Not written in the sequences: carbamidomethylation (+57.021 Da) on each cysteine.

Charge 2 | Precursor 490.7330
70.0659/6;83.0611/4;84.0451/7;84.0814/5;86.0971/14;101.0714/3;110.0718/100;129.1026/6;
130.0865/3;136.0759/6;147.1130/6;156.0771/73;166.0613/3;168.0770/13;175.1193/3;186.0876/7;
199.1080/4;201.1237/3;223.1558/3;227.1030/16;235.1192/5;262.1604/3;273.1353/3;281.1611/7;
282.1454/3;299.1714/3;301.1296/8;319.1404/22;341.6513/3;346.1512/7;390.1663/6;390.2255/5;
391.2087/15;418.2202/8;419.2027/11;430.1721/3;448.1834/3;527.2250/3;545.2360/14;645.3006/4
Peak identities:
mz,ion
156.0771,y1
319.1404,y2
448.1834,y3
545.2360,y4
341.6513,y5^2+
186.0876,b2
299.1714,b3
301.1296,y2-18
430.1721,y3-18
527.2250,y4-18
168.0770,b2-18
281.1611,b3-18
282.1454,b3-17
418.2202,b4-18
419.2027,b4-17
645.3006,b6-17
101.0714,a1
199.1080,internal PE-28
227.1030,internal PE
235.1192,internal HP
390.1663,internal PEY
70.0659,imm P
84.0451,imm E-18
86.0971,imm L/I
110.0718,imm H
136.0759,imm Y
Sequence: QGIHPEYH (0.99)
Modified residues: none | Chemical formula: C44H61N13O13 | Monoisotopic mass: 979.4512 Da | Intensity explained: 84% | Bonds covered: 6 of 7 | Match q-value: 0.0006 | Protein: Large ribosomal subunit protein bL31B (rpmE2, P66195) | Organism: Staphylococcus aureus | Order taken from the database: Q1-G2

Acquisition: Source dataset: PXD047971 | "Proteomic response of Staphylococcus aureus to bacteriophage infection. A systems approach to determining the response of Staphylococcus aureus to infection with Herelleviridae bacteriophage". Organism(s): Staphylococcus aureus. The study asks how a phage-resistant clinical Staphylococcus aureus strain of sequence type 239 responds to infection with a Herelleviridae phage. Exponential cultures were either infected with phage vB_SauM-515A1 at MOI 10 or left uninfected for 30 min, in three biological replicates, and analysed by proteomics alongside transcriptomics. The sample: strain: SA191REV (sequence type 239); material: cells; medium: LB. The protease used was trypsin. Instrument used: Q Exactive HF.